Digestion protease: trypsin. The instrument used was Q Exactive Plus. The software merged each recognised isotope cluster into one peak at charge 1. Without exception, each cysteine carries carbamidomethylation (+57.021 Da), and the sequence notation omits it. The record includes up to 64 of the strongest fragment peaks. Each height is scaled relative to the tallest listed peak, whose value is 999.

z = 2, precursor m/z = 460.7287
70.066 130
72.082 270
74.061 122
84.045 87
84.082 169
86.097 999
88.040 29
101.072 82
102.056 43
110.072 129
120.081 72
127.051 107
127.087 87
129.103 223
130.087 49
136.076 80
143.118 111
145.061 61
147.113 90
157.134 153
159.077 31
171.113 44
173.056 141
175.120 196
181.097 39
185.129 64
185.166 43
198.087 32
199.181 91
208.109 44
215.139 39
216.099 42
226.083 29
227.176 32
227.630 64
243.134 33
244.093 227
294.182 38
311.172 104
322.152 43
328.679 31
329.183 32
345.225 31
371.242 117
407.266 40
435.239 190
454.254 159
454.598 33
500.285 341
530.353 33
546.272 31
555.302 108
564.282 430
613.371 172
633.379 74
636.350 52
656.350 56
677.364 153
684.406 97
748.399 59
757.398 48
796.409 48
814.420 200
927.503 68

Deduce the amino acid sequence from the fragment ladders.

Precursor m/z 460.7287 at 2+ works out to 919.443 Da neutral mass.

y series read C-terminus first; origin at water plus a proton (19.018):
y1 175.120: +156.102 = R
y2 322.152: +147.032 = M(+15.99)
y3 435.239: +113.087 = L/I
y4 564.282: +129.043 = E
y5 677.364: +113.082 = L/I
y6 748.399: +71.035 = A
Mass difference, last y ion to MH+: 172.05 = a gap, perhaps D + G

Reading the b ions from the N-terminus, with a proton (1.007) as the start:
b2 173.056: +172.049 = a gap, perhaps D + G
b3 244.093: +71.037 = A

The steps fix [172.049 Da]ALELM[+15.9949]R, where a mass stands for residues that they leave open. Leu and Ile weigh the same, so both are written L.

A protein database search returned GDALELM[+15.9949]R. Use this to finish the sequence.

- GD: calculated 172.048, observed 172.049
Its calculated mass is 919.443 Da, and the precursor gives 919.443.

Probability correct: 0.99
Ions assigned: {"imm(E-H2O)": 84.045, "imm(L/I)": 86.097, "imm(D)": 88.040, "imm(E)": 102.056, "a2": 145.061, "b2": 173.056, "y1": 175.120, "a3": 216.099, "b3-H2O": 226.083, "b3": 244.093, "y2": 322.152, "y3-CH4SO": 371.242, "y3": 435.239, "y4-CH4SO": 500.285, "y4-H2O": 546.272, "y4": 564.282, "y5-CH4SO": 613.371, "y5": 677.364, "y6-CH4SO": 684.406, "y6": 748.399}